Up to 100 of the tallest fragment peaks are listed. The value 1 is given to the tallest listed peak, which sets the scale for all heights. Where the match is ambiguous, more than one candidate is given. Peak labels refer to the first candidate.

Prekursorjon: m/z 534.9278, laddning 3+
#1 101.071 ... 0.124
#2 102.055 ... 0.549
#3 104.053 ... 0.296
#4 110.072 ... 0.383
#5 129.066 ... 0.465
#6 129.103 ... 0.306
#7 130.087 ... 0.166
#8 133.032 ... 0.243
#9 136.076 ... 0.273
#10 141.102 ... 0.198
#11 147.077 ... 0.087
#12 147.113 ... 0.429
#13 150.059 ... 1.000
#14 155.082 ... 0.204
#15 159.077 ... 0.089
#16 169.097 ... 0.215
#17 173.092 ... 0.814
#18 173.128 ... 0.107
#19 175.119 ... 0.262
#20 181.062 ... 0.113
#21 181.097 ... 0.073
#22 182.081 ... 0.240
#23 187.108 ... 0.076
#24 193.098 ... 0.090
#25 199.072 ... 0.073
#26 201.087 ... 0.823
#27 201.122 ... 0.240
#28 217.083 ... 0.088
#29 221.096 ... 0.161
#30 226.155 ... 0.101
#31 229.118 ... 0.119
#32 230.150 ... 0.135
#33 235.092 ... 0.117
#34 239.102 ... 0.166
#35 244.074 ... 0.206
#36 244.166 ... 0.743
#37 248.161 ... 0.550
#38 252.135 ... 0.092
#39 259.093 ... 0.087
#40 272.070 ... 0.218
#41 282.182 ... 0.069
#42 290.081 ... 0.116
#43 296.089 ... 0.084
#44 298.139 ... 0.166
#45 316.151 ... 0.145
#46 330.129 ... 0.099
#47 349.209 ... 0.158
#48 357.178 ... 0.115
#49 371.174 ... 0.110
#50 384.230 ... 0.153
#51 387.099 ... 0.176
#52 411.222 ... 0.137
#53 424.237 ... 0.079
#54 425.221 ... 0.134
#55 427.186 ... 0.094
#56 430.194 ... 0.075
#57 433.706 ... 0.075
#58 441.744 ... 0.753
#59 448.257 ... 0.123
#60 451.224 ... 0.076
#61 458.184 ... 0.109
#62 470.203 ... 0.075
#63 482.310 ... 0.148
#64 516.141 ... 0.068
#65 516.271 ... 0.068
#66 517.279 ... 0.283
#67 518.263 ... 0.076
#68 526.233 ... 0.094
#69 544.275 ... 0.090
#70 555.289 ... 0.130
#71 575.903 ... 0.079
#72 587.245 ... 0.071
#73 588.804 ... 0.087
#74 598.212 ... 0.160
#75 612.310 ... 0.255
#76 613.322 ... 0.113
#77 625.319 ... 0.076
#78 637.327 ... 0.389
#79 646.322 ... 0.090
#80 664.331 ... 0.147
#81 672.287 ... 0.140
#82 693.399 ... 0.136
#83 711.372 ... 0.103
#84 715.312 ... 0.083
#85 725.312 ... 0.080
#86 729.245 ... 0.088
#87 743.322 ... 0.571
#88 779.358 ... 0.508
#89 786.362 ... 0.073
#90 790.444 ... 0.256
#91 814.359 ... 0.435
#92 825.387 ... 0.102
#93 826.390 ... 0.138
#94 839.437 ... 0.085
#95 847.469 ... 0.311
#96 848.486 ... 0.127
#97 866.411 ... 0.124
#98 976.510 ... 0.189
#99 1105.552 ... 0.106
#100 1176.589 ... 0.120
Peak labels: 102.055 -> immonium E, 129.103 -> y1-18, 130.087 -> y1-17, 136.076 -> immonium Y, 147.113 -> y1, 173.092 -> a2, 201.087 -> b2, 230.150 -> y2-18, 248.161 -> y2, 252.135 -> int GPP, 298.139 -> int EPA, 330.129 -> b3, 411.222 -> y3, 424.237 -> y7^2, 425.221 -> y11^3, 427.186 -> b4, 544.275 -> y9-18^2, 588.804 -> y10^2, 637.327 -> y11^2, 693.399 -> y5, 790.444 -> y6, 847.469 -> y7, 976.510 -> y8, 1105.552 -> y9, 1176.589 -> y10
Leading candidate: AEEPAEEGPPK(cam)YTK (75%)

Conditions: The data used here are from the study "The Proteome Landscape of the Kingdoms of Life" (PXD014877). Sample conditions: organism: Gallus gallus; fraction: high-pH fraction 7. Proteins were cut into peptides with trypsin. Precursors were fragmented using HCD; instrument: Q Exactive.